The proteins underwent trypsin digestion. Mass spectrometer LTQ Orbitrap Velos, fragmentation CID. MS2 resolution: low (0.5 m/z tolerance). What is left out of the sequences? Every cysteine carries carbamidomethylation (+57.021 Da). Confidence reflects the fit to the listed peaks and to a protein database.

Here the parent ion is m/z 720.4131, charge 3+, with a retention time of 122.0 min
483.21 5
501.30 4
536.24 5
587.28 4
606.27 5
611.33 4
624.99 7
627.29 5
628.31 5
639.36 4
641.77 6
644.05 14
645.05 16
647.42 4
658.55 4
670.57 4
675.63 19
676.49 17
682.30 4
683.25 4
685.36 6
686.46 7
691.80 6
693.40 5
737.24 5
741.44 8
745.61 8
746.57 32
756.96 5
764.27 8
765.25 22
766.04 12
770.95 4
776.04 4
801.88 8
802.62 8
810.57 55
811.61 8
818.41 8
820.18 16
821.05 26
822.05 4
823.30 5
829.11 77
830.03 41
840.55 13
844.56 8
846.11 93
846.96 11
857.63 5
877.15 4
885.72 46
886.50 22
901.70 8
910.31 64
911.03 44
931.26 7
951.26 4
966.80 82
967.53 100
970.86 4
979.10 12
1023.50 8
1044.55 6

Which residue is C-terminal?
Residue: arginine (R).

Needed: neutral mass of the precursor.
2158.217 Da, found by subtracting 1.00728 from the m/z and multiplying the difference by 3.

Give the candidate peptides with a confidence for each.
LLLEAQAATGFLLDPVK(+8.01)GER(+10.01)
Match confidence: high, 99%
Other possibilities: none

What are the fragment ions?
y16^2 846.11
y18^2 966.80
y17^2 910.31
y15^2 or b8 810.57
y14^2 746.57
y12^2 675.63
y18^3 645.05
b19-18^2 979.10
y7 818.41
y19^2 1023.50
y11^2 624.99
y6-18 685.36
y9 1044.55

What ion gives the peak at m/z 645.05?
The peak at m/z 645.05 belongs to y18^3, i.e. the last 18 residues (LEAQAATGFLLDPVKGER), charge 3+.

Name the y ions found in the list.
y7, y9, y11, y12, y14, y16, y17, y18 and y19.

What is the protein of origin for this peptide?
Plectin (PLEC, Q15149), residues 3859 to 3878.